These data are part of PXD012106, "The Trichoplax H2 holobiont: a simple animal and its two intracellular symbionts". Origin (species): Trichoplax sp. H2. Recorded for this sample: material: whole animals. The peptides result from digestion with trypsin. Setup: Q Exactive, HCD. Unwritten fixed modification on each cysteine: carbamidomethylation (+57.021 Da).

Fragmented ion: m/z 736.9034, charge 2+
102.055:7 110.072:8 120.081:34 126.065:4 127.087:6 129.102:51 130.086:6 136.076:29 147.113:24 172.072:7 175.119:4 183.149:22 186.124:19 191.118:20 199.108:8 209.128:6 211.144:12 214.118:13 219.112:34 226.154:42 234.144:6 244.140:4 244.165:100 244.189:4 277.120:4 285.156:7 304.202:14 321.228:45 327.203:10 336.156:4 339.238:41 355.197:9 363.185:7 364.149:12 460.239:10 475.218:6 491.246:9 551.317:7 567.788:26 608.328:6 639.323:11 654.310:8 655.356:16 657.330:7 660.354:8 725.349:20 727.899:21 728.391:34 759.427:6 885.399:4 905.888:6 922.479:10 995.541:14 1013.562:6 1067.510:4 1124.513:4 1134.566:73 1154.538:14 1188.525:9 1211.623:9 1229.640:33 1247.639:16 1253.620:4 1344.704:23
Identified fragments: y2 (244.165), y10 (1134.566), y1-H2O (129.102), b3-H2O (321.228), b2 (226.154), b3 (339.238), prec-NH3^2 (728.391), b11 (1229.640), imm Y (136.076), y10^2 (567.788), y1 (147.113), y12 (1344.704), internal PL-CO (183.149), prec-H2O^2 (727.899), y11 (1247.639), internal PL (211.144), y8 (922.479), y4 (460.239), b11-H2O (1211.623), y3-H2O (355.197), y6 (660.354), b5 (551.317), imm E (102.055), b2-NH3 (209.128), y1-NH3 (130.086), b9 (1013.562), internal PDYV (475.218), y7 (759.427)
Assignment: KPLPDYVSISEPK
P(correct): 0.99
Runners-up: none
PTMs: none
Molecular formula: C68H109N15O21
Explained intensity: 65%
Backbone bonds with an ion: 9 of 12
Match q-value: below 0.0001
From protein: 30S ribosomal protein S3, chloroplastic (TRIADDRAFT_38207, B3S7B3)
Protein positions: 203-215
Residues whose order the peaks leave open: P4-D5, S8-I9, S10-E11
Apparently also in the isolation window: FAVSNNIAYGAESK (2+, m/z 735.87): b2 (219.112), y2 (234.144), y3 (363.185), y5 (491.246), y6 (654.310), y7 (725.349)